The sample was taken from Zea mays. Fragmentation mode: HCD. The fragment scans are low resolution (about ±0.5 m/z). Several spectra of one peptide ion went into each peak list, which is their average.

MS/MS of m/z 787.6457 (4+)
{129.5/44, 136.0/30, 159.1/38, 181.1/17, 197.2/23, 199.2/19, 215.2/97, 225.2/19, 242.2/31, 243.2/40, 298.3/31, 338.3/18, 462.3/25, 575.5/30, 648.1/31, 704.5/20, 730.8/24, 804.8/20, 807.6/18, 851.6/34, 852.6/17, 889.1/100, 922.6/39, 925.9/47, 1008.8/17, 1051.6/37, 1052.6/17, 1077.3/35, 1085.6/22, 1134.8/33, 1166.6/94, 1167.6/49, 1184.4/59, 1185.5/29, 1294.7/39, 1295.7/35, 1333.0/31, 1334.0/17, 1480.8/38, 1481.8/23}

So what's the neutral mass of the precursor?
That works out to 3146.554 Da: (m/z − 1.00728) × 4.

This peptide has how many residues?
Length: 26 residues.

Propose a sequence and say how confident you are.
EIIQPTVVDHASFMVWKDEAFEIWTR (0.99)

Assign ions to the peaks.
159.1 → imm W
215.2 → a2+
225.2 → b2-H2O+
243.2 → b2+
338.3 → b3-H2O+
462.3 → y3+
575.5 → y4+
648.1 → y10++
704.5 → y5+
851.6 → y6+
852.6 → y6+ 13C
889.1 → y22+++
922.6 → y7+
1008.8 → y16++
1051.6 → y8+
1052.6 → y8+ 13C
1077.3 → y17++
1134.8 → y18++
1166.6 → y9+
1167.6 → y9+ 13C
1184.4 → y19++
1294.7 → y10+
1295.7 → y10+ 13C
1333.0 → y22++
1480.8 → y11+
1481.8 → y11+ 13C

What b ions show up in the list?
b2.

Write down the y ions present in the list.
y3, y4, y5, y6, y7, y8, y9, y10, y11, y16, y17, y18, y19 and y22.

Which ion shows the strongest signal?
m/z 889.1 is labelled y22+++, which refers to the last 22 residues (PTVVDHASFMVWKDEAFEIWTR), charge 3+.

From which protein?
Methylenetetrahydrofolate reductase (NADH) 1 (Q9SE94), residues 524 to 549.